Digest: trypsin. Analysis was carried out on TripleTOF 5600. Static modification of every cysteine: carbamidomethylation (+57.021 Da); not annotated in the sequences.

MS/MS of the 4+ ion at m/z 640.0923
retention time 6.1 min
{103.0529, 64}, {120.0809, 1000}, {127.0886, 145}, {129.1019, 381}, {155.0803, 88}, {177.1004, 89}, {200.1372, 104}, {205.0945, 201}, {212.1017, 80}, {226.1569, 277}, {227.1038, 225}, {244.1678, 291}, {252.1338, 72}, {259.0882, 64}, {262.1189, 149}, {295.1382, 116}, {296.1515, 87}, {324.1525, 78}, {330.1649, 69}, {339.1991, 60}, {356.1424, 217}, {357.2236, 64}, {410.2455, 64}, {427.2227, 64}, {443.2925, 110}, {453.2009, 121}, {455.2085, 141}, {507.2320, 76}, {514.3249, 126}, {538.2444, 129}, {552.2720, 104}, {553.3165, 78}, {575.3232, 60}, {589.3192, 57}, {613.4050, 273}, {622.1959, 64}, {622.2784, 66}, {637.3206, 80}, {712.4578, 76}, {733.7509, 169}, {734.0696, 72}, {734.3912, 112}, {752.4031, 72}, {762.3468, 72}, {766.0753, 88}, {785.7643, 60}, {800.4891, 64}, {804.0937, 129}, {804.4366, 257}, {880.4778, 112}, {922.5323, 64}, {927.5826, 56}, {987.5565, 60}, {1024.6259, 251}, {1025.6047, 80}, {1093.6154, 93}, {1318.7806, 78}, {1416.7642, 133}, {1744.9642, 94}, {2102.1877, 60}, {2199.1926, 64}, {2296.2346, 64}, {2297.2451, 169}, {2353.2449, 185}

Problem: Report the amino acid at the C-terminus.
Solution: K, lysine.

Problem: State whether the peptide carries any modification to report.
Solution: Yes. On the peptide: phosphorylation on S14.

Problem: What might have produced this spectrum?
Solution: FGGPPEEVTVKPKS[+79.9663]PQSVVAAKPK (prob. 95%)

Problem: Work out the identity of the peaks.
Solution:
m/z 244.1678: y2
m/z 443.2925: y4
m/z 514.3249: y5
m/z 613.4050: y6
m/z 712.4578: y7
m/z 1024.6259: y10
m/z 1416.7642: y13
m/z 1744.9642: y16
m/z 922.5323: y17(2+)
m/z 2199.1926: y20
m/z 2296.2346: y21
m/z 766.0753: y21(3+)
m/z 2353.2449: y22
m/z 804.0937: y23(3+)
m/z 205.0945: b2
m/z 262.1189: b3
m/z 129.1019: y1-H2O
m/z 226.1569: y2-H2O
m/z 1093.6154: y11-H3PO4
m/z 1318.7806: y13-H3PO4
m/z 177.1004: a2
m/z 155.0803: int GP
m/z 200.1372: int AK
m/z 212.1017: int GGP
m/z 227.1038: int PE
m/z 252.1338: int GPP
m/z 324.1525: int PPE
m/z 330.1649: int EVT
m/z 356.1424: int PEE
m/z 453.2009: int PPEE
m/z 120.0809: F immonium
m/z 2297.2451: y21+i

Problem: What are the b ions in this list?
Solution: b2 and b3.

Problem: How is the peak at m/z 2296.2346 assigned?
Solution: It is y21 at m/z 2296.2346: the last 21 residues (PPEEVTVKPKSPQSVVAAKPK), charge 1+.

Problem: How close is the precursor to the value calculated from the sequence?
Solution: theoretical_mz=640.0911; error=+1.9 ppm.

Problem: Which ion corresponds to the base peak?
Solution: m/z 120.0809 is assigned as F immonium, that is, the immonium ion of phenylalanine.